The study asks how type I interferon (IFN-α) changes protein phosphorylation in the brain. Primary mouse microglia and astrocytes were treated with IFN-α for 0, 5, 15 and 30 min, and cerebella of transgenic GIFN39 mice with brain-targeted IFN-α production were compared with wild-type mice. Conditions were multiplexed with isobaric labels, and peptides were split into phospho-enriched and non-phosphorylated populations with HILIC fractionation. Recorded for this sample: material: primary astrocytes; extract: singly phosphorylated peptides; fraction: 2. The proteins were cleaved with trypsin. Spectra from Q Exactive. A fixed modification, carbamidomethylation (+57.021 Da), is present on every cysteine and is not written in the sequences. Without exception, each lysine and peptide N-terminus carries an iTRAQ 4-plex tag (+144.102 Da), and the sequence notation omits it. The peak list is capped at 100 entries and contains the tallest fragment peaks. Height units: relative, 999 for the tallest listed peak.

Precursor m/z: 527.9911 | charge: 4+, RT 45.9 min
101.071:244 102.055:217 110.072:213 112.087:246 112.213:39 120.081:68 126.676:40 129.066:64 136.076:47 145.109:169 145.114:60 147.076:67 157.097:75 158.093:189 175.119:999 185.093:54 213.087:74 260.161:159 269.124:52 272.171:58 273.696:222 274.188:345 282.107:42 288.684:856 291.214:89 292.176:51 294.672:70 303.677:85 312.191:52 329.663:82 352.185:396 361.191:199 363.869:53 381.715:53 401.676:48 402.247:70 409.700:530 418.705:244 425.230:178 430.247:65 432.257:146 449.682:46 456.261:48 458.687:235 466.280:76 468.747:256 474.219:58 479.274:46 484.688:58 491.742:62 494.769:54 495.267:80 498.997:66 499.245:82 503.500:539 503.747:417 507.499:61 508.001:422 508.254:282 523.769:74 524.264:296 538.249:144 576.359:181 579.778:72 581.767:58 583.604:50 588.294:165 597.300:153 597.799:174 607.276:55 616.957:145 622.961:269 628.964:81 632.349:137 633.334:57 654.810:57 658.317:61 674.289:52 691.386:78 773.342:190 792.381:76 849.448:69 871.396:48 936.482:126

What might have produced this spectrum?
- FARS[+79.9663]DDEQSSADKER [99%]

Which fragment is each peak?
y1: 175.119
y3++: 288.684
p-H3PO4++++: 503.500
b6-H3PO4++: 409.700
p-H3PO4++++ isotope: 503.747
b5-H3PO4++: 352.185
y8-NH3++: 524.264
y7++: 468.747
imm R-NH3: 112.087
imm Q: 101.071
b6++: 458.687
imm E: 102.055
y1-NH3: 158.093
y3: 576.359
y6++: 425.230
y9++ isotope: 597.799
whole tag: 145.109
y9-H2O++: 588.294
b3++: 260.161
y9++: 597.300
b8-H3PO4++: 538.249
y7: 936.482
y4: 691.386
y8-H2O++: 523.769
b4-H3PO4++: 294.672
internal KE: 402.247
y6: 849.448
imm F: 120.081
b9-H3PO4++: 581.767
b7-H3PO4++: 474.219
y10++: 654.810
y5++: 381.715
b1: 292.176
b6-H2O++: 449.682

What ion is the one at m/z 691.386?
The identity of the m/z 691.386 peak is y4: the last 4 residues (DKER), charge 1+.